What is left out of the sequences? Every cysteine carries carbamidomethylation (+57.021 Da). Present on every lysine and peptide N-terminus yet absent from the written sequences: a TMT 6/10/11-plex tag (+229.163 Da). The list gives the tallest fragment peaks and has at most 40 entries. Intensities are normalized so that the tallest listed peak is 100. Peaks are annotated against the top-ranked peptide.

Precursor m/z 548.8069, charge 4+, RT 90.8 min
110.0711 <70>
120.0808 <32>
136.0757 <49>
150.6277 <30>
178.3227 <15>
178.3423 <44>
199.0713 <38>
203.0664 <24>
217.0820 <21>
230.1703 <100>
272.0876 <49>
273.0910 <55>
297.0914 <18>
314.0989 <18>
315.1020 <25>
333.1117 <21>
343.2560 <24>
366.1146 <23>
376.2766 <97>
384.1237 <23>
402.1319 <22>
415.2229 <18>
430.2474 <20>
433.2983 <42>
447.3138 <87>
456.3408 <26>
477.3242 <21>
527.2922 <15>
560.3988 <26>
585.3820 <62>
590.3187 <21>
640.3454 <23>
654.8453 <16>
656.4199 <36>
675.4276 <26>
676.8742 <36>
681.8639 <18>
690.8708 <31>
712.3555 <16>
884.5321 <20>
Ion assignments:
* 110.0711 = immonium H
* 230.1703 = intact tag
* 343.2560 = b1
* 376.2766 = y1
* 447.3138 = y2
* 456.3408 = b2
* 560.3988 = y3
* 585.3820 = b3
* 654.8453 = y9(2+)
* 656.4199 = b4
* 675.4276 = y4
* 712.3555 = y10(2+)
* 884.5321 = b6
Possible sequences:
* LLEALDEMLTHDIAK with a sodium ion in place of a proton (+21.982 Da); the site is not settled (0.90)
From protein: EH domain-containing protein 2 (EHD2, Q9NZN4)

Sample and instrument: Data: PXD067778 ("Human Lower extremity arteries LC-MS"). The material is from Homo sapiens. Sample details: material: lower extremity artery. Digestion: trypsin. Recorded with HCD fragmentation (instrument: TripleTOF 5600).